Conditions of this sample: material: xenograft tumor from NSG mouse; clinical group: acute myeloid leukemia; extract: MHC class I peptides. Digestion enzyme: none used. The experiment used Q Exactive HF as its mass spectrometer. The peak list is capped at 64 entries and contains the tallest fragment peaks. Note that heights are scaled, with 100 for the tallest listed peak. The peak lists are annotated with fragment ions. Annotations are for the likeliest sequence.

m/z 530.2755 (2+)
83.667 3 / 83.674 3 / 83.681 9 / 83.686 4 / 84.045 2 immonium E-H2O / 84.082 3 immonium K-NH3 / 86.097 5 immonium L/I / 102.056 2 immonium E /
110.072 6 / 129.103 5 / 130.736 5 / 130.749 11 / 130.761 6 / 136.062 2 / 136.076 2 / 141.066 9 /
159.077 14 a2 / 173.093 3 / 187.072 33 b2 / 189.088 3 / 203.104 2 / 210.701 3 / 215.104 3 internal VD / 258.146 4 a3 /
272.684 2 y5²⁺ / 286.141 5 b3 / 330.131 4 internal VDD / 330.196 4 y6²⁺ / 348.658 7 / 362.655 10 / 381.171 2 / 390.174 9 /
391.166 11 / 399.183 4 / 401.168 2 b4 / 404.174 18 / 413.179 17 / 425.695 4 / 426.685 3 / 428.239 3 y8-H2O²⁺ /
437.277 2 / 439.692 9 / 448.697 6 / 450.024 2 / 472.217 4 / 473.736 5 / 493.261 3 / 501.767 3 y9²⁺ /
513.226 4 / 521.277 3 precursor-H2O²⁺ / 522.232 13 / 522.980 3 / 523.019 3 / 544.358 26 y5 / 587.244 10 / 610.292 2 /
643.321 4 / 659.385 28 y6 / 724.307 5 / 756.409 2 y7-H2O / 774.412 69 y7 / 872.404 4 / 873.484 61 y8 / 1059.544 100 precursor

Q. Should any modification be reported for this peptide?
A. None.

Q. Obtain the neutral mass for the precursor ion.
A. The neutral mass is 1058.536 Da, from (m/z − 1.00728) × 2.

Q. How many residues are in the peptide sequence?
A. Its length is 10 residues.

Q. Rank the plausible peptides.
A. GEVDDGARKL
How sure: high